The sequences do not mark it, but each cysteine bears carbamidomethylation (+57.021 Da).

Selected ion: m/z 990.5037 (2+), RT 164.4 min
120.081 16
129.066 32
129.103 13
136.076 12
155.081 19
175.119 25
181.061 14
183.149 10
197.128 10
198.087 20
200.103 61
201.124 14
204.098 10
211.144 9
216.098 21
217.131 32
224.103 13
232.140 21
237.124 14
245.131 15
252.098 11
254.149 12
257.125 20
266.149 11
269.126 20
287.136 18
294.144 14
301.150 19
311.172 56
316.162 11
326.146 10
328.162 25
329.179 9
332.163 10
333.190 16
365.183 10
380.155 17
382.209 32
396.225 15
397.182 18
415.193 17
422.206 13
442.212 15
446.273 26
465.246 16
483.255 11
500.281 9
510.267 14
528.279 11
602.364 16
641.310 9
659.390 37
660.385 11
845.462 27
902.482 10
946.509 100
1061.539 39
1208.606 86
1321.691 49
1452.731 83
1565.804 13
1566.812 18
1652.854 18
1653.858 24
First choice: AGAQSIMIFDTWGGVLTGR
Confidence in the match: very strong
Formula: C88H138N24O26S | Intensity explained: 69% | Protein match: Uroporphyrinogen decarboxylase (hemE, B4EYT8) | Location: 199-217 | Measured neutral mass: 1978.993 Da | Order not shown by the fragments: A1-G2, G14-V15
Peak identities:
946.509: y9
1208.606: y11
1452.731: y13
200.103: b3
1321.691: y12
1061.539: y10
659.390: y7
129.066: b2
845.462: y8
446.273: y4
175.119: y1
328.162: b4
1653.858: y15 isotope
216.098: int(QS)
232.140: y2
257.125: int(GAQ)
198.087: int(QS-H2O)
269.126: int(AQS-H2O)
397.182: b5-H2O
1652.854: y15
287.136: int(AQS)
1566.812: y14 isotope
415.193: b5
333.190: y3
465.246: y9-NH3++
602.364: y6
120.081: immonium F
245.131: int(IM)
510.267: b6-H2O
201.124: int(SI)
1565.804: y14
528.279: b6
316.162: y3-NH3
332.163: int(SIM)
641.310: b7-H2O
500.281: a6

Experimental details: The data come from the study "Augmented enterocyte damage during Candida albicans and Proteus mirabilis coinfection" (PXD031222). The study's record names Candida albicans and Proteus mirabilis HI4320. Experimental condition: strain: HI4320; medium: KBM cell culture medium; treatment: none (unconditioned medium); time: 5 h. Protein cleavage by trypsin. The instrument in this experiment was Q Exactive HF.